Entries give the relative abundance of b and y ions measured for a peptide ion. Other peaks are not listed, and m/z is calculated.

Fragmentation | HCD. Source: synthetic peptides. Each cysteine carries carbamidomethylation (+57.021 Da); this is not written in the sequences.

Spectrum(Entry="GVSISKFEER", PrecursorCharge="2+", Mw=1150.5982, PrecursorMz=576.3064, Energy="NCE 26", peakList=[(157.097, 11, "b2"), (175.119, 8, "y1"), (244.129, 22, "b3"), (304.162, 32, "y2"), (357.213, 4, "b4"), (398.203, 8, "y6²⁺"), (433.204, 6, "y3"), (444.245, 6, "b5"), (454.745, 19, "y7²⁺"), (489.251, 2, "b9²⁺"), (498.261, 100, "y8²⁺"), (547.796, 5, "y9²⁺"), (572.340, 2, "b6"), (580.273, 31, "y4"), (708.367, 21, "y5"), (719.409, 4, "b7"), (795.400, 73, "y6"), (848.451, 19, "b8"), (908.484, 11, "y7"), (977.494, 6, "b9"), (995.516, 36, "y8")])

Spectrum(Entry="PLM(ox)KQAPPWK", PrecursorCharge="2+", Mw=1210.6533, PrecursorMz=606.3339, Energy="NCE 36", peakList=[(147.113, 20, "y1"), (211.144, 28, "b2"), (333.192, 13, "y2"), (358.180, 15, "b3"), (391.715, 5, "b7²⁺"), (427.748, 2, "y7²⁺"), (430.245, 29, "y3"), (440.241, 5, "b8²⁺"), (486.274, 3, "b4"), (501.266, 10, "y8²⁺"), (527.298, 100, "y4"), (557.807, 6, "y9²⁺"), (598.335, 22, "y5"), (614.333, 4, "b5"), (685.370, 9, "b6"), (726.393, 12, "y6"), (782.423, 4, "b7"), (854.488, 24, "y7"), (1001.524, 13, "y8"), (1114.608, 3, "y9")])

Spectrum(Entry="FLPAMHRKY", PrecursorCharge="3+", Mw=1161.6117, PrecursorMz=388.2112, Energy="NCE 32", peakList=[(182.081, 14, "y1"), (261.160, 8, "b2"), (302.172, 9, "y4²⁺"), (310.176, 6, "y2"), (367.692, 16, "y5²⁺"), (403.211, 28, "y6²⁺"), (451.737, 100, "y7²⁺"), (466.277, 9, "y3"), (508.279, 6, "y8²⁺"), (603.336, 32, "y4"), (734.377, 43, "y5"), (805.414, 42, "y6")])

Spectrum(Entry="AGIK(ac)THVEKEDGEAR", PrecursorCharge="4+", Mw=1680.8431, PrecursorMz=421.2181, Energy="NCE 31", peakList=[(129.066, 13, "b2"), (175.119, 10, "y1"), (242.150, 1, "b3"), (246.156, 44, "y2"), (375.199, 5, "y3"), (390.523, 9, "y10³⁺"), (402.696, 12, "y7²⁺"), (424.206, 5, "y11³⁺"), (432.220, 50, "y4"), (467.217, 11, "y8²⁺"), (480.907, 57, "y12³⁺"), (516.751, 12, "y9²⁺"), (518.602, 15, "y13³⁺"), (537.609, 19, "y14³⁺"), (547.247, 42, "y5"), (585.281, 46, "y10²⁺"), (635.805, 53, "y11²⁺"), (676.290, 37, "y6"), (720.857, 100, "y12²⁺"), (804.385, 19, "y7"), (933.427, 26, "y8"), (1032.496, 18, "y9"), (1169.555, 3, "y10")])

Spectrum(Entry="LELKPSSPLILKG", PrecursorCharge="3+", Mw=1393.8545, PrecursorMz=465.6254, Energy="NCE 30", peakList=[(204.134, 57, "y2"), (243.134, 71, "b2"), (317.218, 42, "y3"), (320.723, 96, "y6²⁺"), (356.218, 9, "b3"), (426.745, 19, "b8²⁺"), (430.302, 54, "y4"), (456.282, 26, "y9²⁺"), (484.313, 5, "b4"), (520.329, 23, "y10²⁺"), (543.386, 35, "y5"), (576.871, 13, "y11²⁺"), (640.439, 33, "y6"), (641.392, 22, "y12²⁺"), (668.398, 5, "b6"), (727.471, 6, "y7"), (755.430, 41, "b7"), (814.503, 8, "y8"), (911.556, 100, "y9"), (965.567, 20, "b9"), (1078.651, 9, "b10")])

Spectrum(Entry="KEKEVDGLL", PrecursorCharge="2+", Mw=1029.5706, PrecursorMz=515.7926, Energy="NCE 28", peakList=[(132.102, 20, "y1"), (245.186, 4, "y2"), (258.145, 2, "b2"), (365.193, 3, "b6²⁺"), (386.240, 2, "b3"), (393.703, 2, "b7²⁺"), (450.245, 19, "b8²⁺"), (516.303, 100, "y5"), (614.351, 5, "b5"), (729.378, 8, "b6"), (773.440, 3, "y7"), (786.399, 11, "b7"), (899.483, 24, "b8"), (902.483, 4, "y8")])